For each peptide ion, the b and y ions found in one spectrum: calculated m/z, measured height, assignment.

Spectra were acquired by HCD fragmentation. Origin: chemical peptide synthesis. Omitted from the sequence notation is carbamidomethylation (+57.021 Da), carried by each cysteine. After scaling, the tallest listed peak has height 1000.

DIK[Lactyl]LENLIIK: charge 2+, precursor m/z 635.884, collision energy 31
842.535, 1000 (y_7)
729.451, 785 (y_6)
429.234, 704 (b_3)
1042.651, 627 (y_8)
147.113, 590 (y_1)
521.829, 512 (y_8++)
260.197, 311 (y_2)
373.281, 261 (y_3)
486.365, 175 (y_4)
600.408, 158 (y_5)
229.118, 156 (b_2)
578.371, 67 (y_9++)
671.361, 61 (b_5)
898.488, 52 (b_7)
1011.572, 28 (b_8)
506.290, 12 (b_8++)
393.206, 10 (b_6++)

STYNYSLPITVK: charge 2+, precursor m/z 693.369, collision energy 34
557.366, 1000 (y_5)
757.482, 640 (y_7)
920.545, 411 (y_8)
1034.588, 371 (y_9)
347.229, 357 (y_3)
670.450, 303 (y_6)
147.113, 212 (y_1)
189.087, 152 (b_2)
1197.651, 115 (y_10)
246.181, 98 (y_2)
629.257, 55 (b_5)
466.193, 48 (b_4)
460.313, 40 (y_4)
352.150, 24 (b_3)

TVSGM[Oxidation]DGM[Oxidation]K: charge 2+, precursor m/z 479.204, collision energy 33
147.113, 1000 (y_1)
201.123, 406 (b_2)
670.253, 349 (y_6)
345.177, 237 (b_4)
294.148, 189 (y_2)
288.155, 120 (b_3)

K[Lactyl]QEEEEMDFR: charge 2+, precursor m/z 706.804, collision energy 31
322.187, 1000 (y_2)
1084.425, 784 (y_8)
329.182, 528 (b_2)
175.119, 375 (y_1)
697.297, 234 (y_5)
955.383, 224 (y_7)
826.340, 196 (y_6)
1212.484, 186 (y_9)
568.255, 159 (y_4)
458.225, 135 (b_3)
437.214, 124 (y_3)
349.152, 82 (y_5++)
845.352, 55 (b_6)
587.267, 20 (b_4)
606.745, 11 (y_9++)
423.180, 6 (b_6++)

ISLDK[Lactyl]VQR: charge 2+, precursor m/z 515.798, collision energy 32
717.389, 1000 (y_5)
830.473, 629 (y_6)
201.123, 510 (b_2)
917.505, 502 (y_7)
314.207, 464 (b_3)
359.198, 208 (y_5++)
415.740, 205 (y_6++)
175.119, 107 (y_1)
459.256, 67 (y_7++)
429.234, 44 (b_4)
402.246, 35 (y_3)
303.178, 17 (y_2)
428.742, 6 (b_7++)
364.713, 4 (b_6++)